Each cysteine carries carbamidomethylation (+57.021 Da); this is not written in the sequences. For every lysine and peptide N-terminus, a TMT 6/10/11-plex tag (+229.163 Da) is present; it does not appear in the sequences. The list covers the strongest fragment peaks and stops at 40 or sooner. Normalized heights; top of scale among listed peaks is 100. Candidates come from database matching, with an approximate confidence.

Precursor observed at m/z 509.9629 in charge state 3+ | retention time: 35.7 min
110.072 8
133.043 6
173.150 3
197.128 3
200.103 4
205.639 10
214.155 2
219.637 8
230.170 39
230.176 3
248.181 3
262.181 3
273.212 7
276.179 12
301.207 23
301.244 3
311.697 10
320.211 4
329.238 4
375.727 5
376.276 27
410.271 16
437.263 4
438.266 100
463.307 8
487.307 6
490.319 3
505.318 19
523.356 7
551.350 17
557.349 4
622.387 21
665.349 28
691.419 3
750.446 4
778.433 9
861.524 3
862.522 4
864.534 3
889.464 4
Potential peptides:
1. AHIAQLCEK (confident)
Monoisotopic mass: 1526.8645 Da; Share of listed intensity explained: 84%; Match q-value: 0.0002; Neutral mass: 1526.867 Da
Fragment ions: 376.276 is y1 | 505.318 is y2 | 665.349 is y3 | 778.433 is y4 | 301.207 is b1 | 438.266 is b2 | 219.637 is b2++ | 551.350 is b3 | 276.179 is b3++ | 622.387 is b4 | 311.697 is b4++ | 750.446 is b5 | 375.727 is b5++ | 487.307 is y2-H2O | 889.464 is y5-NH3 | 273.212 is a1 | 410.271 is a2 | 523.356 is a3 | 200.103 is internal-AQ | 110.072 is Imm-H | 133.043 is Imm-C(cam) | 230.170 is cleaved tag

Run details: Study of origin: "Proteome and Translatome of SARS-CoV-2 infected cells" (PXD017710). Source species: Homo sapiens. Sample conditions: run type: fraction series; material: cells; fraction: 5. For digestion, trypsin was used. The peptide ions were fragmented by HCD; the mass spectrometer was Q Exactive HF.